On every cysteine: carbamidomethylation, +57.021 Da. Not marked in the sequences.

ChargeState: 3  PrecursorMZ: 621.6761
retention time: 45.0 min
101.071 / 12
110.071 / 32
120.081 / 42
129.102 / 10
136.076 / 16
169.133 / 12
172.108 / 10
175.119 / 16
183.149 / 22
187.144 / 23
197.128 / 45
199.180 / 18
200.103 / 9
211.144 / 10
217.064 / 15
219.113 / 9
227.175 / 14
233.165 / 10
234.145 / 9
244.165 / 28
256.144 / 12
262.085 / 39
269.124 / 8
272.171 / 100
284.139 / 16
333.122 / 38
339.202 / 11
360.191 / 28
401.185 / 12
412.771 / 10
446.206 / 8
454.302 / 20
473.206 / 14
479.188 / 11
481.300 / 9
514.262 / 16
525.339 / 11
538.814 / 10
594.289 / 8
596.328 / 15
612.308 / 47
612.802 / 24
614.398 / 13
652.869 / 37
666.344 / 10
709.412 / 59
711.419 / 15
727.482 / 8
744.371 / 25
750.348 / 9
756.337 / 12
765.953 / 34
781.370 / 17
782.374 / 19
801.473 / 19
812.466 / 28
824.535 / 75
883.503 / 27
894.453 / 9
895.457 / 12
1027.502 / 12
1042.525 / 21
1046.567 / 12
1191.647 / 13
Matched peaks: {"175.12": "y(1)", "614.40": "y(6)", "727.48": "y(7)", "824.54": "y(8)", "412.77": "y(8)++", "481.30": "y(9)++", "538.81": "y(10)++", "1191.65": "y(11)", "596.33": "y(11)++", "652.87": "y(12)++", "709.41": "y(13)++", "765.95": "y(14)++", "801.47": "y(15)++", "262.09": "b(2)", "333.12": "b(3)", "446.21": "b(4)", "269.12": "b(3)-CH4SO", "110.07": "imm(H)"}
Hits:
* M(ox)NAIIIDDHPLAIAAIR: 99%
PTMs: oxidation on M1 | Chemical formula: C82H139N23O24S | Matched intensity: 34% | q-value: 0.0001 | Neutral mass: 1862.006 Da

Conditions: Digestion: trypsin. The instrument was Orbitrap Exploris 480, and the fragmentation method was HCD.